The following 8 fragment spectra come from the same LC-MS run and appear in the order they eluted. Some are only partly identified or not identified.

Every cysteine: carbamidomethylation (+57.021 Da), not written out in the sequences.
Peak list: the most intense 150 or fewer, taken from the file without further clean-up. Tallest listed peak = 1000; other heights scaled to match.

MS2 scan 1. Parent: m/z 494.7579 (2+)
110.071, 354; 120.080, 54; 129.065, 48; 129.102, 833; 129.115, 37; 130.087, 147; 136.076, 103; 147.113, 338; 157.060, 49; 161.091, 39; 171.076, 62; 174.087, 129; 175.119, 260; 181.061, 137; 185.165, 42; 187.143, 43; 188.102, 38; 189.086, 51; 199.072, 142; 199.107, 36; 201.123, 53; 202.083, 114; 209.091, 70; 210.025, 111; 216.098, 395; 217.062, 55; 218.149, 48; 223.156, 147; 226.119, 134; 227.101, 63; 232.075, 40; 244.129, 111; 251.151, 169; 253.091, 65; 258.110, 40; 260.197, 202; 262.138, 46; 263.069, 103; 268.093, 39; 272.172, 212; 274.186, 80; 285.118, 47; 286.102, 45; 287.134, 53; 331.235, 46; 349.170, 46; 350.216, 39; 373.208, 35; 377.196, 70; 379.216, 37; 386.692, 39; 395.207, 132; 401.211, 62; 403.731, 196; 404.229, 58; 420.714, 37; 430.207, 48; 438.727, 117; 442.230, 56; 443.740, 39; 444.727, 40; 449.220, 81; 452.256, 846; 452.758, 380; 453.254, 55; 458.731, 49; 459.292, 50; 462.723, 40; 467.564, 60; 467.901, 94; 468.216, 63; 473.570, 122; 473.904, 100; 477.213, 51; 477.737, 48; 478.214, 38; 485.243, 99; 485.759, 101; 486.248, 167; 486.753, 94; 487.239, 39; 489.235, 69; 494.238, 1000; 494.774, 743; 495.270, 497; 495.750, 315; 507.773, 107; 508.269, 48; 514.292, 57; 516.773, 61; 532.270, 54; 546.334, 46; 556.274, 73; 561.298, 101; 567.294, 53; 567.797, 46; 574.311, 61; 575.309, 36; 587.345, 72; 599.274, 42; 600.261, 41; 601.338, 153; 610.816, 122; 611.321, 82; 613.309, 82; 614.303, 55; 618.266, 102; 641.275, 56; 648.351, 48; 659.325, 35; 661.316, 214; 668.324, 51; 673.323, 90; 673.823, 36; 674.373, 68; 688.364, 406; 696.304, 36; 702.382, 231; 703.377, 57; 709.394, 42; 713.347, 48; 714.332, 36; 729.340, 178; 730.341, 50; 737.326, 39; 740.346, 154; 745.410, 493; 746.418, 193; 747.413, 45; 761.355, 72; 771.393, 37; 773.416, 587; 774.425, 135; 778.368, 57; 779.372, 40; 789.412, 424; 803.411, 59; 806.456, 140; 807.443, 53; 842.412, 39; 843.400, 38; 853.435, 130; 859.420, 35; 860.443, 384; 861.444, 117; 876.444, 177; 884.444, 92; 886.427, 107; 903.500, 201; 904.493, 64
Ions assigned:
147.113 y1 +K
218.149 y2 +A
331.235 y3 +L
459.292 y5 +GA
587.345 y7 +GA
702.382 y8 +N[+0.9840]
773.416 y9 +A
216.098 b2 +SQ
287.134 b3 +A
129.102 y1-H2O
130.087 y1-NH3
201.123 y2-NH3
884.444 y10-NH3
199.072 b2-NH3
188.102 a2
486.248 precursor-NH3 2+
486.753 precursor-NH3 2+ 13C
774.425 y9 13C
Proposed sequence: SQAN[+0.9840]GAGALAK
Chance of being right: 98%
Cleavages seen: 7 of 10
From protein: Poly(A)-specific ribonuclease PARN (Parn, Q8VDG3)
Organism: Mus musculus
Order not shown by the fragments: S1-Q2, G5-A6, G7-A8

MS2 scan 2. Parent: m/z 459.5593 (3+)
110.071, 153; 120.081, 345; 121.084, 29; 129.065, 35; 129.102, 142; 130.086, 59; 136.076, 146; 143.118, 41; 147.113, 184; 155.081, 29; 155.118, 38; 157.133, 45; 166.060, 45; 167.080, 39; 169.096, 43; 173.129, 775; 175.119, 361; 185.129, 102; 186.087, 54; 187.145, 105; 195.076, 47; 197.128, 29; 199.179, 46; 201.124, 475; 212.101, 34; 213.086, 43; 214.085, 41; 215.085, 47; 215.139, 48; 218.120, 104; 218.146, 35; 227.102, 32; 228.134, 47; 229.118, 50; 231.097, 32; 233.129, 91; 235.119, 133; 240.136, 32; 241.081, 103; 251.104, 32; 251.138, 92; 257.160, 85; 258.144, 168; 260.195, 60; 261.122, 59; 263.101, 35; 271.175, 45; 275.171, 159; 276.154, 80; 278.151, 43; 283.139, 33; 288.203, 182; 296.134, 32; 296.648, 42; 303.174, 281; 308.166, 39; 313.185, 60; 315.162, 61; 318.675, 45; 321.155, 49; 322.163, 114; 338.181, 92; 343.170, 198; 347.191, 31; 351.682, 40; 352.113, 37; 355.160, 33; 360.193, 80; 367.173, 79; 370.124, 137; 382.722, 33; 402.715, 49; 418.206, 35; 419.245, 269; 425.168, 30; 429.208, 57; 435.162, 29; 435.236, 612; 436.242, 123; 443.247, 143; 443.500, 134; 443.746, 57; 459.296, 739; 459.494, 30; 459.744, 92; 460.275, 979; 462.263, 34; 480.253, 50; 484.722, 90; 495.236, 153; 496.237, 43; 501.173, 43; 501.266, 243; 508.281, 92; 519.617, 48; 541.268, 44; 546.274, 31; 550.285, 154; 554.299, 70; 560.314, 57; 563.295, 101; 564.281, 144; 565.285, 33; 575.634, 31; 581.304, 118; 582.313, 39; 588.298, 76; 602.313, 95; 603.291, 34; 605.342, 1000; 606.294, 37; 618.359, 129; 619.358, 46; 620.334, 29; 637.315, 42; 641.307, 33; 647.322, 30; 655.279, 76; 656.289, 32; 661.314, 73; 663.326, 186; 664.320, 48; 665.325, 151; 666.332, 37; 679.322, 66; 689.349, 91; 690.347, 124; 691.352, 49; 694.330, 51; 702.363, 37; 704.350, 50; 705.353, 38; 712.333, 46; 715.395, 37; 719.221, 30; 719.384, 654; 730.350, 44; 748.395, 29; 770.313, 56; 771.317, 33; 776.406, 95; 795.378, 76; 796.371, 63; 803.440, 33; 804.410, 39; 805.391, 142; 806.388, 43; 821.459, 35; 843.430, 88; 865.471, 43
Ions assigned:
175.119 y1 +R
338.181 y2 +Y
435.236 y3 +P
218.120 y3 2+
564.281 y4 +E
665.325 y5 +T
796.371 y6 +M
367.173 b4
480.253 b5 +L
581.304 b6 +T
712.333 b7 +M
321.155 y2-NH3
418.206 y3-NH3
546.274 y4-H2O
647.322 y5-H2O
212.101 b3-H2O
563.295 b6-H2O
694.330 b7-H2O
795.378 b8-H2O
110.071 immonium H
136.076 immonium Y
436.242 y3 13C
565.285 y4 13C
582.313 b6 13C
666.332 y5 13C
Proposed sequence: ASAHLTMTEPYR
Chance of being right: 99%
Cleavages seen: 8 of 11
From protein: Adipocyte enhancer-binding protein 1 (Aebp1, Q640N1)
Organism: Mus musculus
Cleavage: one end was not made by the enzyme
Order not shown by the fragments: A1-H4

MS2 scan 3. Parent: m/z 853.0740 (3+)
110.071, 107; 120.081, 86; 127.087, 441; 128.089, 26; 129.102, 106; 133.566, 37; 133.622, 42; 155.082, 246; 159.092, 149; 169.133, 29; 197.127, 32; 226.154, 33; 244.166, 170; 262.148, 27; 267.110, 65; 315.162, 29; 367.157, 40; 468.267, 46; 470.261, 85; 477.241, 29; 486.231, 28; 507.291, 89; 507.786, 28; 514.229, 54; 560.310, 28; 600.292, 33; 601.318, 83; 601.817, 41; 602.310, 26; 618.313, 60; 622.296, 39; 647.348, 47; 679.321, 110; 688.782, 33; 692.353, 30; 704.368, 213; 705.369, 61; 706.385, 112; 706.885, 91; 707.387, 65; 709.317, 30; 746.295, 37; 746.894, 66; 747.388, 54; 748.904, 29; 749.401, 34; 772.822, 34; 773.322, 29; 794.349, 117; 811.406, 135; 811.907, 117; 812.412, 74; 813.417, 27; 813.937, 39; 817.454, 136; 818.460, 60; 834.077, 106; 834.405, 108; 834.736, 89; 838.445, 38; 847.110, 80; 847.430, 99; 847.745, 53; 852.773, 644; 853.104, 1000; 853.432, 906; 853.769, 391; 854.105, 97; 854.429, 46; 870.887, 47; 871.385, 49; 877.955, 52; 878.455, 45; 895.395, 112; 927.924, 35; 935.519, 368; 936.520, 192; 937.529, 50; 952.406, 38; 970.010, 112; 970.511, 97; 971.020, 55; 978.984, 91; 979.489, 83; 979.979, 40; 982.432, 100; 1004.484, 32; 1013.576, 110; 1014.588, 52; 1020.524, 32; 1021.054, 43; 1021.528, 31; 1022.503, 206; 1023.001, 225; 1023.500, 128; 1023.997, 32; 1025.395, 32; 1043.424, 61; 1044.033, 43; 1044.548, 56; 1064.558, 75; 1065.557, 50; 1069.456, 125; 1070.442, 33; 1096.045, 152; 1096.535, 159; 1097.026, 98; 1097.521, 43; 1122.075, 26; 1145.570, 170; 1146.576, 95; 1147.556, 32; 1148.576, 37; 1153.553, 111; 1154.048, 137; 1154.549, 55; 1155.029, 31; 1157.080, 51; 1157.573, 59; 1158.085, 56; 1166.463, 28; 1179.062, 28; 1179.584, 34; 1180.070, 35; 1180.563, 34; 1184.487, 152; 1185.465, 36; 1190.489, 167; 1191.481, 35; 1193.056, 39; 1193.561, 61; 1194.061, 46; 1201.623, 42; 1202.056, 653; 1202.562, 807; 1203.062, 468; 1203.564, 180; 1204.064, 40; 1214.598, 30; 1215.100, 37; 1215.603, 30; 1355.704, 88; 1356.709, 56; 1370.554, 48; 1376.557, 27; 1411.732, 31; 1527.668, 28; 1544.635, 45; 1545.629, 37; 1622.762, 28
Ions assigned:
560.310 y6
647.348 y7 +S
704.368 y8 +G
817.454 y9 +L
1013.576 y11 +PV
507.291 y11 2+
748.904 y15 2+
877.955 y17 2+ +EE
978.984 y19 2+ +SD
1022.503 y20 2+ +S
1096.045 y21 2+ +F
1153.553 y22 2+ +D
1202.056 y23 2+ +P
155.082 b2 +GP
367.157 b4 +PD
514.229 b5 +F
1544.635 b14
772.822 b14 2+
870.887 b16 2+ +PV
1193.056 y23-H2O 2+
127.087 a2
486.231 a5
120.081 immonium F
128.089 a2 13C
705.369 y8 13C
749.401 y15 2+ 13C
773.322 b14 2+ 13C
818.460 y9 13C
871.385 b16 2+ 13C
878.455 y17 2+ 13C
979.489 y19 2+ 13C
1014.588 y11 13C
1023.001 y20 2+ 13C
1023.500 y20 2+ 13C2
1023.997 y20 2+ 13C3
1154.048 y22 2+ 13C
1154.549 y22 2+ 13C2
1193.561 y23-H2O 2+ 13C
1194.061 y23-H2O 2+ 13C2
1202.562 y23 2+ 13C
1203.062 y23 2+ 13C2
1203.564 y23 2+ 13C3
1545.629 b14 13C
Proposed sequence: GPPDFSSDEEREPTPVLGSGASVGR[+14.0157]
Chance of being right: 80%

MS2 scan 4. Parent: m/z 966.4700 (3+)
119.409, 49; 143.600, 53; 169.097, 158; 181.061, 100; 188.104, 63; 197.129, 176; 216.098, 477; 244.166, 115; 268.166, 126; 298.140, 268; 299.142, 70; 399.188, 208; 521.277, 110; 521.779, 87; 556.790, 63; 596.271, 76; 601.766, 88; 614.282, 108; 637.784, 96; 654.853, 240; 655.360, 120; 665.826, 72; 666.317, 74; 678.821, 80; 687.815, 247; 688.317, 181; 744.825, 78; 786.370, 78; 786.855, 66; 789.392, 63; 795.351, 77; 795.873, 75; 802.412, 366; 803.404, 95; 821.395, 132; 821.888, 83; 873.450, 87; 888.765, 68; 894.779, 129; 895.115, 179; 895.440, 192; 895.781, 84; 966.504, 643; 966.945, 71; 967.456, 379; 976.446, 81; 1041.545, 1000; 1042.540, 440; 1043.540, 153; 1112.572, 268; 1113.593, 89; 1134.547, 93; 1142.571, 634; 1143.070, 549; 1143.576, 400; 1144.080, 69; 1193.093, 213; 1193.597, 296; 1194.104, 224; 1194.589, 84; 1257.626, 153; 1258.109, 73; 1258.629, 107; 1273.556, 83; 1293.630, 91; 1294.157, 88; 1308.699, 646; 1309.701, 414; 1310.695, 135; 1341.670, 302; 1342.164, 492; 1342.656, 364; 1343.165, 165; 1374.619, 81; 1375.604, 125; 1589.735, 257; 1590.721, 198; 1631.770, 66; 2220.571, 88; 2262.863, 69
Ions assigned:
244.166 y2 +PK
802.412 y7
873.450 y8 +A
1041.545 y10 +PA
521.277 y10 2+
1112.572 y11 +A
556.790 y11 2+
1308.699 y13 +PV
654.853 y13 2+
1142.571 y23 2+
1193.093 y24 2+ +T
1257.626 y25 2+ +E
1341.670 y27 2+ +PA
894.779 y27 3+
216.098 b2 +SQ
614.282 b6
1589.735 b16
596.271 b6-H2O
188.104 a2
169.097 PA internal
197.129 PV internal
268.166 PVA internal
298.140 PAE internal
399.188 PAET internal
299.142 PAE internal 13C
521.779 y10 2+ 13C
655.360 y13 2+ 13C
895.115 y27 3+ 13C
1042.540 y10 13C
1043.540 y10 13C2
1143.070 y23 2+ 13C
1143.576 y23 2+ 13C2
1144.080 y23 2+ 13C3
1193.597 y24 2+ 13C
1194.104 y24 2+ 13C2
1309.701 y13 13C
1310.695 y13 13C2
1342.164 y27 2+ 13C
1342.656 y27 2+ 13C2
1343.165 y27 2+ 13C3
Proposed sequence: SQPAETPEASPATQATPVAPAAPSITCPK, carrying a sodium ion in place of a proton (+21.982 Da) at an undetermined site
Chance of being right: 40%

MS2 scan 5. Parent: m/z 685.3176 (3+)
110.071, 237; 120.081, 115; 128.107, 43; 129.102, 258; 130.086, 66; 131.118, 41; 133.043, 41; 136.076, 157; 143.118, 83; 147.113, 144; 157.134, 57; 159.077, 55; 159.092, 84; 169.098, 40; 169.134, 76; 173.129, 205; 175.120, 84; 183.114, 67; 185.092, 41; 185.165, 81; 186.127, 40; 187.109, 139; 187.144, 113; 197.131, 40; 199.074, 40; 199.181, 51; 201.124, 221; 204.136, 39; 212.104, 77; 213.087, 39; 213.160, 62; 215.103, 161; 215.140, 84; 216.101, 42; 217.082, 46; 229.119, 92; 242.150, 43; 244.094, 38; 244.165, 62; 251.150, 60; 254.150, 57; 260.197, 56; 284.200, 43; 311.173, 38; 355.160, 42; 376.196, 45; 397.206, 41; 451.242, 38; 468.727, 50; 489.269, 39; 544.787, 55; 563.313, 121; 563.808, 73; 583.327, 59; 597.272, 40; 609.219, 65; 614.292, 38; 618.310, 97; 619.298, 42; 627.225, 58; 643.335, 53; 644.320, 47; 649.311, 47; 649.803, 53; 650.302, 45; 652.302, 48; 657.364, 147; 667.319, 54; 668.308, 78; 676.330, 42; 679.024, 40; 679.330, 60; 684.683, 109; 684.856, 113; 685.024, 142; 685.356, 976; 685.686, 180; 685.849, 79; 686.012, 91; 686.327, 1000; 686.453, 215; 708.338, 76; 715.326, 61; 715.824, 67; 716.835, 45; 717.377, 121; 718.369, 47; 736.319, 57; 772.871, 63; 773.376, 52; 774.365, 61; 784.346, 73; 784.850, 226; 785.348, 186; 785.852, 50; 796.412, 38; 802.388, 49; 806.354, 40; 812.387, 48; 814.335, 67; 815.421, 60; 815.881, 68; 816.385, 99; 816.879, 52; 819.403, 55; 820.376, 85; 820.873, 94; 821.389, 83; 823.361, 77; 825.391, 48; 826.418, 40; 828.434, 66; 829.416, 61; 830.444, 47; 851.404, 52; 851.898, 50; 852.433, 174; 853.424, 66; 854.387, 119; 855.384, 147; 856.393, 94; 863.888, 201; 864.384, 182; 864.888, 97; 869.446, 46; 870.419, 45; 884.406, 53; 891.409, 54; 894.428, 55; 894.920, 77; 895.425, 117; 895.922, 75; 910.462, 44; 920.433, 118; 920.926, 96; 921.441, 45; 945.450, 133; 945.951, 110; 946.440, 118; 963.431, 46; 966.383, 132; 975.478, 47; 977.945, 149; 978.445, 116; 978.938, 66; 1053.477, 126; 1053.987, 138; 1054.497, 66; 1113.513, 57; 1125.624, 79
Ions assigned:
147.113 y1 +K
260.197 y2 +L
583.327 y4 +WH
852.433 y7 +GPD
544.787 y9 2+ +VH
784.850 y13 2+
820.376 y14 2+ +A
863.888 y15 2+ +S
920.433 y16 2+ +I
977.945 y17 2+ +D
652.302 y17 3+
215.103 b2 +VD
966.383 b9
736.319 b14 2+
129.102 y1-H2O
130.086 y1-NH3
855.384 y15-NH3 2+
397.206 b4-H2O
187.109 a2
649.311 PDWHL internal
110.071 immonium H
159.092 immonium W
785.348 y13 2+ 13C
785.852 y13 2+ 13C2
820.873 y14 2+ 13C
864.384 y15 2+ 13C
864.888 y15 2+ 13C2
978.445 y17 2+ 13C
978.938 y17 2+ 13C2
Proposed sequence: VDISAPDMDVHGPDWHLK with a sodium ion in place of a proton (+21.982 Da) (unlocalised)
Chance of being right: 90%
From protein: AHNAK nucleoprotein (Ahnak, E9Q616)
Organism: Mus musculus

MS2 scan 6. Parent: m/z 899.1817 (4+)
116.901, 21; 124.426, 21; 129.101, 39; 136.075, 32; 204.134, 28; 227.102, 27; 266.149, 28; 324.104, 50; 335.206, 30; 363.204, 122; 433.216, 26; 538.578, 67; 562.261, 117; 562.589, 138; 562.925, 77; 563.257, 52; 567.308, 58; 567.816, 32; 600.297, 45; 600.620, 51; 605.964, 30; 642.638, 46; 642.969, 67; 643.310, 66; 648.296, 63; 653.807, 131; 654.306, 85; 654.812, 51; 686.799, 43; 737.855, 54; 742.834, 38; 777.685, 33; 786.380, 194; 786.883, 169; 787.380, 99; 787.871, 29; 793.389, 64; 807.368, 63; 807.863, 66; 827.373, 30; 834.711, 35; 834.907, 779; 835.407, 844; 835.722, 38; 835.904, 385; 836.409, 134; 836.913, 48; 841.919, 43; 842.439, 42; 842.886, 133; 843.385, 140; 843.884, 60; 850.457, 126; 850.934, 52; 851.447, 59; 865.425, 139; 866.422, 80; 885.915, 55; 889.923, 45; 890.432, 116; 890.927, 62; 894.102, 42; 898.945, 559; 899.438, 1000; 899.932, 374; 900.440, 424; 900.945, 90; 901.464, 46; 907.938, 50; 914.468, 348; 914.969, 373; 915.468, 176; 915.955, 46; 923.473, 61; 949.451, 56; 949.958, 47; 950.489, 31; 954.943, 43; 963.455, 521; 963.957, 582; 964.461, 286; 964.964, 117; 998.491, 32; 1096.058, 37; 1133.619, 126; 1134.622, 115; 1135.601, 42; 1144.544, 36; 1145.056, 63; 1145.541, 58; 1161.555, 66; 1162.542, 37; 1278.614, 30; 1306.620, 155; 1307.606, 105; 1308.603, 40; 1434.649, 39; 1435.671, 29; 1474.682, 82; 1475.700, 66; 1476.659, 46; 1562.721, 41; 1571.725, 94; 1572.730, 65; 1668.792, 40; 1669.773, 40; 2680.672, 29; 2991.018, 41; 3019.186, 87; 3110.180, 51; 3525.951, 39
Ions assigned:
865.425 y7
433.216 y7 2+
1306.620 y11
653.807 y11 2+
1474.682 y13 +PA
737.855 y13 2+
1571.725 y14 +P
786.380 y14 2+
1668.792 y15 +P
834.907 y15 2+
324.104 b2 +RS[+79.9663]
648.296 b5 +PAR
742.834 b13 2+
807.368 b14 2+ +E
538.578 b14 3+
842.886 b15 2+ +A
562.261 b15 3+
963.455 b17 2+ +LQ
642.638 b17 3+
1144.544 b21 2+
889.923 y16-H2O 2+
890.432 b16-H2O 2+
914.468 b17-H3PO4 2+
954.943 b17-NH3 2+
227.102 EP internal
266.149 PPA internal
363.204 PPPA internal
136.075 immonium Y
642.969 b17 3+ 13C
654.306 y11 2+ 13C
654.812 y11 2+ 13C2
786.883 y14 2+ 13C
787.380 y14 2+ 13C2
807.863 b14 2+ 13C
835.407 y15 2+ 13C
835.904 y15 2+ 13C2
836.409 y15 2+ 13C3
843.385 b15 2+ 13C
843.884 b15 2+ 13C2
866.422 y7 13C
890.927 b16-H2O 2+ 13C
914.969 b17-H3PO4 2+ 13C
915.468 b17-H3PO4 2+ 13C2
963.957 b17 2+ 13C
964.461 b17 2+ 13C2
964.964 b17 2+ 13C3
1572.730 y14 13C
Proposed sequence: RS[+79.9663]PARPASEHMAIEALQPPPAPSQEPEVAMYR
Chance of being right: 85%
Cleavages seen: 10 of 31
From protein: Junctophilin-2 (Jph2, Q9ET78)
Organism: Mus musculus
Order not shown by the fragments: R1-S2, P3-R5, P6-I13, L16-Q17, P20-A21, P22-E25, P26-R32

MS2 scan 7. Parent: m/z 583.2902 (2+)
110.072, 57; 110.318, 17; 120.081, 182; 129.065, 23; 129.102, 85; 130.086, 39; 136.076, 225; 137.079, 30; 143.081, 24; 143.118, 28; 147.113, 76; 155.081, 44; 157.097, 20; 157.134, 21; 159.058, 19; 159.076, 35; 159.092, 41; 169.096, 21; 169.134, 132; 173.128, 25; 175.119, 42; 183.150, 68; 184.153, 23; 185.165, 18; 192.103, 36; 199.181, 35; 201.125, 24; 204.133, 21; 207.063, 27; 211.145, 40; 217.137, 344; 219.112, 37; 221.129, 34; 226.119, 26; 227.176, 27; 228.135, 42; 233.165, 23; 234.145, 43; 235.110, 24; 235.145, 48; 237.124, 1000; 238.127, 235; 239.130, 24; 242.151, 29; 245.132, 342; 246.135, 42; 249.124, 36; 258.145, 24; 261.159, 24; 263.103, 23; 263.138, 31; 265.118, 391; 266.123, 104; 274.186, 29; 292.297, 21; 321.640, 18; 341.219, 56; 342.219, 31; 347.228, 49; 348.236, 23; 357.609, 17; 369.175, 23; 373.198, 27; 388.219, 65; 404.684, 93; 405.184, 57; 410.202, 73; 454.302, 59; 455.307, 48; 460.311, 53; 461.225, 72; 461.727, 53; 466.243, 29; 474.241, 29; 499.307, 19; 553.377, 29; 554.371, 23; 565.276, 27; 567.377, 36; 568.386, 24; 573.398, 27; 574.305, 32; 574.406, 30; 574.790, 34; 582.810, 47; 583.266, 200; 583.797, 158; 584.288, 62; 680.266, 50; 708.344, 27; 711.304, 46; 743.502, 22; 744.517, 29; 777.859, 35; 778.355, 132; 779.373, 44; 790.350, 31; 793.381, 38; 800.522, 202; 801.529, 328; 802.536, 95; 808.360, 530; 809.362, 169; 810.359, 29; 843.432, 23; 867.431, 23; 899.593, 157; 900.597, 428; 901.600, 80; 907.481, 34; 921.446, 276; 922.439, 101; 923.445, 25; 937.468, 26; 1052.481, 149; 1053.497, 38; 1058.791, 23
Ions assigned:
147.113 y1 +K
204.133 y2 +G
388.219 y4 +PS
711.304 y6 +WD[+21.9819]
808.360 y7 +P
404.684 y7 2+
921.446 y8 +L
461.225 y8 2+
1052.481 y9 +M
245.132 b2 +IM
778.355 b6
129.102 y1-H2O
130.086 y1-NH3
790.350 y7-H2O
217.137 a2
159.092 immonium W
246.135 b2 13C
405.184 y7 2+ 13C
461.727 y8 2+ 13C
809.362 y7 13C
810.359 y7 13C2
Proposed sequence: IMLPWDPSGK with a sodium ion in place of a proton (+21.982 Da); the site is not settled
Chance of being right: 90%
From protein: Small ribosomal subunit protein uS3 (Rps3, P62908)
Organism: Mus musculus

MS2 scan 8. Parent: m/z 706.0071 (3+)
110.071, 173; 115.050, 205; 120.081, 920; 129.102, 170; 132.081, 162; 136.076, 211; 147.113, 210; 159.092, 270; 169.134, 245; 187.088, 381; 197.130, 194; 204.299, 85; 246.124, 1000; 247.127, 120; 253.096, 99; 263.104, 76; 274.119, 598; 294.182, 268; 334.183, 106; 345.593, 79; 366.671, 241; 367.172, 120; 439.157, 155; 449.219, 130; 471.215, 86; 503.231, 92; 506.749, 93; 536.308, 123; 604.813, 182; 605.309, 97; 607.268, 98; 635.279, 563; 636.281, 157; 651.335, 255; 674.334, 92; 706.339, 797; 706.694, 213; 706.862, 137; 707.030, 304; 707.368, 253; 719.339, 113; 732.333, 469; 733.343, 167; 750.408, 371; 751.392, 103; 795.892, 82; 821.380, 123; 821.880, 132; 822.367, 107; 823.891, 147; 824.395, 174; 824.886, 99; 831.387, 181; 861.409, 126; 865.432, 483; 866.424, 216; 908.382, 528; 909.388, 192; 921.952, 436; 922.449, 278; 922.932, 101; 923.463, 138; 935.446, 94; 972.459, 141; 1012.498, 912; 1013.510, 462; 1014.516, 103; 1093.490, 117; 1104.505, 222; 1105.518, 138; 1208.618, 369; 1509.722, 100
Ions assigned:
147.113 y1 +K
294.182 y2 +F
536.308 y4 +EI
651.335 y5 +D
750.408 y6 +V
865.432 y7 +D
1012.498 y8 +F
506.749 y8 2+
1208.618 y10 +PV
604.813 y10 2+
1509.722 y13 +N[+0.9840]GE
823.891 y14 2+ +H
921.952 y16 2+ +PV
274.119 b2 +SW
908.382 b8
503.231 b9 2+ +P
1104.505 b10 +V
129.102 y1-H2O
246.124 a2
169.134 PV-CO internal
197.130 PV internal
253.096 HN[+0.9840] internal
263.104 FD internal
439.157 HN[+0.9840]GE internal
635.279 PVHN[+0.9840]GE internal
110.071 immonium H
120.081 immonium F
159.092 immonium W
247.127 a2 13C
636.281 PVHN[+0.9840]GE internal 13C
824.395 y14 2+ 13C
909.388 b8 13C
922.449 y16 2+ 13C
1013.510 y8 13C
1014.516 y8 13C2
Proposed sequence: SWPVHN[+0.9840]GEPVFDVDEIFK
Chance of being right: 95%
Cleavages seen: 12 of 17
From protein: E3 ubiquitin-protein ligase RNF213 (Rnf213, E9Q555)
Organism: Mus musculus
Order not shown by the fragments: S1-W2, P3-V4, N6-E8, E15-I16

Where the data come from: The sample is from Mus musculus. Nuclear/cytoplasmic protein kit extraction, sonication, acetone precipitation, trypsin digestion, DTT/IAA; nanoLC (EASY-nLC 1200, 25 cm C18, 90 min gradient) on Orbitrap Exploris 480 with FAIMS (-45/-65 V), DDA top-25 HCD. The sample: material: primary myoblasts; genotype: floxed control (Tnf flox); time: 2 days differentiation; extract: nuclear protein fraction. Proteolytic enzyme: trypsin. Spectra from Orbitrap Exploris 480, fragmentation method HCD.